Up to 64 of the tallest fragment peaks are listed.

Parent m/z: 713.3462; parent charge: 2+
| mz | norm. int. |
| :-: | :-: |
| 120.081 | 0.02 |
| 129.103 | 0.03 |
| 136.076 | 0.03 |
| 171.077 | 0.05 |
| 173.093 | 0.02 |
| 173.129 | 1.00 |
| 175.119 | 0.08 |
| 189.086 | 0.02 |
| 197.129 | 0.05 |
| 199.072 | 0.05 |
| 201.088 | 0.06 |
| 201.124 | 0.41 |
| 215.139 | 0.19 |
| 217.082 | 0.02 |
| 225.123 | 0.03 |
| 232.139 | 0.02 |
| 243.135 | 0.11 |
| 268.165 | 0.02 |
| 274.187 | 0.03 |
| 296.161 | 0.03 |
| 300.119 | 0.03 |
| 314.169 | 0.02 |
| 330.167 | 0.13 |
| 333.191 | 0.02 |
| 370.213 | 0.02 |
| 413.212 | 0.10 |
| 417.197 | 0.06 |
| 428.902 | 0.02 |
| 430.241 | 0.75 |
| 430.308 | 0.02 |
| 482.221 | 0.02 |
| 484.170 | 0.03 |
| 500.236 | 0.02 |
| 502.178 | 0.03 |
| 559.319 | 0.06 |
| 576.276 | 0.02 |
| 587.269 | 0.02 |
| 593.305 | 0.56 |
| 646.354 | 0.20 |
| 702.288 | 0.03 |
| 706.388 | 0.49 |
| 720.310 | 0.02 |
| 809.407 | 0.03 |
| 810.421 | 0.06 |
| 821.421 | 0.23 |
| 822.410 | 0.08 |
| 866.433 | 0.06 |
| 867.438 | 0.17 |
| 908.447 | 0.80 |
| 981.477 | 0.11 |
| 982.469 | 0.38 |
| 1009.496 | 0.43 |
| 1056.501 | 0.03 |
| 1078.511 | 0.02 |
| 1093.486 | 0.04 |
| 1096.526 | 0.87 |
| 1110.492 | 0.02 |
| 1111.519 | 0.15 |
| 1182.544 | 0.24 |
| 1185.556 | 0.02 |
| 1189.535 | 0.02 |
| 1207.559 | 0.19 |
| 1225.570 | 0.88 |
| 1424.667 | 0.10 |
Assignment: SIESTSDIYPTGR
Posterior probability: 0.99
PTMs: none
Elemental formula: C60H96N16O24
Theoretical neutral mass: 1424.6783 Da
Precursor mass error: -0.3 ppm
Backbone bonds with an ion: 11 of 12
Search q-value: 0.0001
From protein: TGF-beta-activated kinase 1 and MAP3K7-binding protein 1-like (LOC113494824, A0A7E5VLN6)
Residues: 410-422
Protein's organism: Trichoplusia ni
Precursor neutral mass: 1424.678 Da
Order taken from the database: S1-I2
Peaks accounted for: imm. Y 136.076; int(ST-H2O) 171.077; a2 173.129; y1 175.119; int(ST) 189.086; int(ES-H2O) 199.072; b2 201.124; int(IE-CO) 215.139; int(ES) 217.082; int(IE-H2O) 225.123; y2 232.139; int(IE) 243.135; b3 330.167; y3 333.191; y4-NH3 413.212; b4 417.197; y4 430.241; b5-H2O 500.236; y5-NH3 576.276; b6-H2O 587.269; y5 593.305; b7-H2O 702.288; y6 706.388; b7 720.310; y7 821.421; y8 908.447; y9 1009.496; y10-H2O 1078.511; y10 1096.526; y11-H2O 1207.559; y11 1225.570

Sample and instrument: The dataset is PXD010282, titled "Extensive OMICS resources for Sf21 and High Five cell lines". Organisms in this study: Spodoptera frugiperda and Trichoplusia ni. The sample: strain: High Five; material: cells; extract: tryptic peptides, high pH reversed-phase prefractionated; method: MaxQuant Andromeda peak list, HCD FTMS. Digest: trypsin. Note that fragments of known charge are reported as if singly charged.